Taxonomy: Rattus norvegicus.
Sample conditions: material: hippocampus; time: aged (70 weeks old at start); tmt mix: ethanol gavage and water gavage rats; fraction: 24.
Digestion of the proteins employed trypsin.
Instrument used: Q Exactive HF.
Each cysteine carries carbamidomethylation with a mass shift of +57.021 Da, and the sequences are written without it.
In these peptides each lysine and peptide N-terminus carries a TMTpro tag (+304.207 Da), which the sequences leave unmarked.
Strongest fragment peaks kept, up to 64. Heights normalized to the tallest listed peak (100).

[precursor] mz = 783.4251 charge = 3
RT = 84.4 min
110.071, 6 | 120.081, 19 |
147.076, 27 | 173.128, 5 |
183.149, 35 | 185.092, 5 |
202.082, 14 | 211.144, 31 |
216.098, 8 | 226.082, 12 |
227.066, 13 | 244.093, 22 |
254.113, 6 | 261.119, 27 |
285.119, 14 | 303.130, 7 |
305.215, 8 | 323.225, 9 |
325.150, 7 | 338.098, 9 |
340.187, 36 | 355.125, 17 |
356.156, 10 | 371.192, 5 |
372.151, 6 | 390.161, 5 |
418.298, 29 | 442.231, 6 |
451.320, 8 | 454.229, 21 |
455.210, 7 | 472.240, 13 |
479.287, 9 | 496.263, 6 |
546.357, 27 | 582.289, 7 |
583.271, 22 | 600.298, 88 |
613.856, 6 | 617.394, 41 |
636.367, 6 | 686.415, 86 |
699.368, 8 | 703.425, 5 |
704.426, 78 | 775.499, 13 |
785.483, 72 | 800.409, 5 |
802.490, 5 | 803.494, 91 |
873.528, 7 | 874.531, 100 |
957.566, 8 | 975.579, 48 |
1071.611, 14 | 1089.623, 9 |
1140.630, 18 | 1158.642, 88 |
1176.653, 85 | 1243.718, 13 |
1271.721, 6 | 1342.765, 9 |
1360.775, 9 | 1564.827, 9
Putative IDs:
1. IQASVATNSIASTTVPLENQ, 99%
Matched intensity: 83%; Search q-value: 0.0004; Measured neutral mass: 2347.253 Da
Labelled peaks: 147.08 y(1), 183.15 internal-PL-CO, 202.08 internal-NS, 211.14 internal-PL, 216.10 internal-TN, 244.09 y(2)-NH3, 261.12 y(2), 285.12 internal-TNS-H2O, 303.13 internal-TNS, 305.22 whole tag, 340.19 internal-PLE, 372.15 y(3)-H2O, 390.16 y(3), 418.30 b(1), 454.23 internal-PLEN, 546.36 b(2), 582.29 y(5)-H2O, 583.27 y(5)-NH3, 600.30 y(5), 617.39 b(3), 686.42 b(4)-H2O, 699.37 y(6), 704.43 b(4), 775.50 a(5), 785.48 b(5)-H2O, 800.41 y(7), 803.49 b(5), 874.53 b(6), 957.57 b(7)-H2O, 975.58 b(7), 1071.61 b(8)-H2O, 1089.62 b(8), 1158.64 b(9)-H2O, 1176.65 b(9), 1271.72 b(10)-H2O, 1342.77 b(11)-H2O, 1360.78 b(11)